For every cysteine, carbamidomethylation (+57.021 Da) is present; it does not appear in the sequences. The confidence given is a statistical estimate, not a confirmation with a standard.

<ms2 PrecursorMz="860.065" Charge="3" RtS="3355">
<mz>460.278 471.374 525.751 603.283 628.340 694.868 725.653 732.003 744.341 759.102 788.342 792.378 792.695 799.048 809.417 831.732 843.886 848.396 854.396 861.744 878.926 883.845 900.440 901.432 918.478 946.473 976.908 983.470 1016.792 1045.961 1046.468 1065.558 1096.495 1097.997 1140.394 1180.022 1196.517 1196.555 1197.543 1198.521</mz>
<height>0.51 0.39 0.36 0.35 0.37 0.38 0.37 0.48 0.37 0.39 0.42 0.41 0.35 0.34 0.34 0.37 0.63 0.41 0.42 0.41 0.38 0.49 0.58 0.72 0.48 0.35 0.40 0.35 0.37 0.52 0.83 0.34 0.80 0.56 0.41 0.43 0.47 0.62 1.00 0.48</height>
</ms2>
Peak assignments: -
First choice: no confident match

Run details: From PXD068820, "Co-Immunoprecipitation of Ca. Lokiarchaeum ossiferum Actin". Taxon: Candidatus Lokiarchaeum ossiferum. Recorded for this sample: material: formaldehyde-crosslinked cell lysate; treatment: anti-Lokiactin antibody pull-down; extract: immunoprecipitation, on-bead digest. The enzyme used for digestion was trypsin. Instrument used: timsTOF HT.